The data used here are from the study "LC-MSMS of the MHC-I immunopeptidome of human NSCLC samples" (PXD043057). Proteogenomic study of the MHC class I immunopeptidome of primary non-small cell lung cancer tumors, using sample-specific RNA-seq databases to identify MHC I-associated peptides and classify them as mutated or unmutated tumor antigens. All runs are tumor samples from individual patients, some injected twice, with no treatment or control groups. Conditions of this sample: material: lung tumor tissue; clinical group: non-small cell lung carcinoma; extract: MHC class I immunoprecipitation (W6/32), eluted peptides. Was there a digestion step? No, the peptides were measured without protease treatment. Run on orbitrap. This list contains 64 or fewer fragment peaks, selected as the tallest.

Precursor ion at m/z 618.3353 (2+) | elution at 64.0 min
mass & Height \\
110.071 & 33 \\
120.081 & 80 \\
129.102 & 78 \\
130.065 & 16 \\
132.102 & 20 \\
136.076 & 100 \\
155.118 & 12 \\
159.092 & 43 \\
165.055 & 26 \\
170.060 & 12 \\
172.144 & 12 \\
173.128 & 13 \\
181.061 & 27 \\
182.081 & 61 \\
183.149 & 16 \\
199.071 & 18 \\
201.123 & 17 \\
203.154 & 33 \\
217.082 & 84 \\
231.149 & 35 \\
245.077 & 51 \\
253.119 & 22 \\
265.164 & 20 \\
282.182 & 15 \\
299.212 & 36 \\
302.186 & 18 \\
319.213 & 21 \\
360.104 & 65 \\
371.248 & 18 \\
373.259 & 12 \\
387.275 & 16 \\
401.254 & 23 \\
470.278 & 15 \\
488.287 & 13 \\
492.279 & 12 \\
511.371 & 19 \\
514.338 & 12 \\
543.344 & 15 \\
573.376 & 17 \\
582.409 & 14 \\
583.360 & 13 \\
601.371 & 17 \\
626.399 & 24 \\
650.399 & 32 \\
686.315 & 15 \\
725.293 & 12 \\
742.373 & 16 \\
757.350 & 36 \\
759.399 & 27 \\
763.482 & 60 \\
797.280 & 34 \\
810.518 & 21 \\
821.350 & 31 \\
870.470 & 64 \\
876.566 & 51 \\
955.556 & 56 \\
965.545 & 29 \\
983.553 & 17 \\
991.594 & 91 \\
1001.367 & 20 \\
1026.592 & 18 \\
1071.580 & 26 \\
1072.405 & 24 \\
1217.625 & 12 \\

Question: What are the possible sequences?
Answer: DEDLIRKLAY
Confidence: confident, 99%

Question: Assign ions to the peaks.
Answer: 136.076 -> Imm-Y, 182.081 -> y1, 217.082 -> a2, 245.077 -> b2, 253.119 -> y2, 360.104 -> b3, 492.279 -> b8 2+, 511.371 -> int(LIRK), 650.399 -> y5, 742.373 -> b6, 763.482 -> y6, 870.470 -> b7, 876.566 -> y7, 955.556 -> a8, 965.545 -> b8-H2O, 983.553 -> b8, 991.594 -> y8